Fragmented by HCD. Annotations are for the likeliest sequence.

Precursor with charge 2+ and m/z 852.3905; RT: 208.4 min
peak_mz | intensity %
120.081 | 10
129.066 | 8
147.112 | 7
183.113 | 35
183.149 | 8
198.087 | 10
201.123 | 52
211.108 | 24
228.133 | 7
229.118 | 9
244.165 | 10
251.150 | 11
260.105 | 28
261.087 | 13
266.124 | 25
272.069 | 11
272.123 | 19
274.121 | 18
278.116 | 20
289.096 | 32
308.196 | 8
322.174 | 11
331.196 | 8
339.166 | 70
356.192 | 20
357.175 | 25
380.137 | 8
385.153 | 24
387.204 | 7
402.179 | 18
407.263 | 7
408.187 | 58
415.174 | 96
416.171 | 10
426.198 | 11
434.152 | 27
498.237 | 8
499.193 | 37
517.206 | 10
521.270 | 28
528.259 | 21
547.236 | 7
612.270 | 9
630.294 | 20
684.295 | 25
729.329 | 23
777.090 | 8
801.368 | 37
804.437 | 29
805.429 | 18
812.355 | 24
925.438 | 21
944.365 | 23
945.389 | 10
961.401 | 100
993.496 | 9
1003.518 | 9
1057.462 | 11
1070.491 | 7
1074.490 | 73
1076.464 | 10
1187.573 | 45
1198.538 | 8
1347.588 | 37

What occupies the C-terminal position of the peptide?
Methionine (M)

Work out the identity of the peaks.
  278.116 y2
  415.174 y3
  528.259 y4
  801.368 y6
  961.401 y7
  1074.490 y8
  1187.573 y9
  1347.588 y10
  229.118 b2
  357.175 b3
  517.206 b4
  630.294 b5
  260.105 y2-18
  261.087 y2-17
  944.365 y7-17
  1057.462 y8-17
  211.108 b2-18
  339.166 b3-18
  499.193 b4-18
  612.270 b5-18
  201.123 a2
  228.133 int(VQ)
  251.150 int(LH)
  266.124 int(HQ)
  274.121 int(C(+57.02)L)
  289.096 int(QC(+57.02))
  387.204 int(C(+57.02)LI)
  402.179 int(QC(+57.02)L)
  434.152 int(IC(+57.02)C(+57.02))
  547.236 int(C(+57.02)LIC(+57.02))

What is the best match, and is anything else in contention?
EVQC(+57.02)LIC(+57.02)C(+57.02)LLHQM 99%